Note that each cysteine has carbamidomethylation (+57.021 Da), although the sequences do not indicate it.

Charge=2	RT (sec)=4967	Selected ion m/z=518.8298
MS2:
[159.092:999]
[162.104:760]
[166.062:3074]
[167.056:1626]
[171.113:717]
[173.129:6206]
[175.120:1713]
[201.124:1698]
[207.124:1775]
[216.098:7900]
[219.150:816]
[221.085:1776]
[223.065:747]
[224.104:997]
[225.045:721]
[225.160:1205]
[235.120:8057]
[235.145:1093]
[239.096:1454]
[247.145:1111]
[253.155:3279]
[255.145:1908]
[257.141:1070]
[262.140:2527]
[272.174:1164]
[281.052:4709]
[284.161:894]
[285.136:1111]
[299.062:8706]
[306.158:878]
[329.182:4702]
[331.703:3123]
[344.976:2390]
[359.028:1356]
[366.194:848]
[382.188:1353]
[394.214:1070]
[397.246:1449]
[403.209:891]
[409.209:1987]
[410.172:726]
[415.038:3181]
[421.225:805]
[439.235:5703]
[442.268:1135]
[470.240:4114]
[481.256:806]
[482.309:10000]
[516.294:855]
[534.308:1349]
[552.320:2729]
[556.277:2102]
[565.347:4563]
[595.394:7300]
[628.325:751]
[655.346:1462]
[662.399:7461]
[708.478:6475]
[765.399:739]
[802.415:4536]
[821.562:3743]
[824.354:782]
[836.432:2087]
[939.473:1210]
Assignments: 175.12 is y1, 216.10 is b2, 255.15 is y2-NH3, 272.17 is y2, 329.18 is b3, 442.27 is b4, 482.31 is y4, 595.39 is y5, 708.48 is y6, 821.56 is y7
Top candidate: TNLLLPLPR 0.99
Modifications: none
Monoisotopic mass: 1035.6441 Da
Error: +0.9 ppm
Protein match: Uncharacterized protein (CHLRE_09g401701v5, A0A2K3DF22)
Protein positions: 346-354
Measured neutral mass: 1035.645 Da

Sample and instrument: The biological material was derived from Chlamydomonas reinhardtii. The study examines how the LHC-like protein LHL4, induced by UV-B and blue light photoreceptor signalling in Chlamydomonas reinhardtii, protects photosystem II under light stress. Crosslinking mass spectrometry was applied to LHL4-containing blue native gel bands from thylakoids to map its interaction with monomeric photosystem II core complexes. Peptides were generated by digestion with trypsin. Mass spectrometer used: Orbitrap Exploris 480.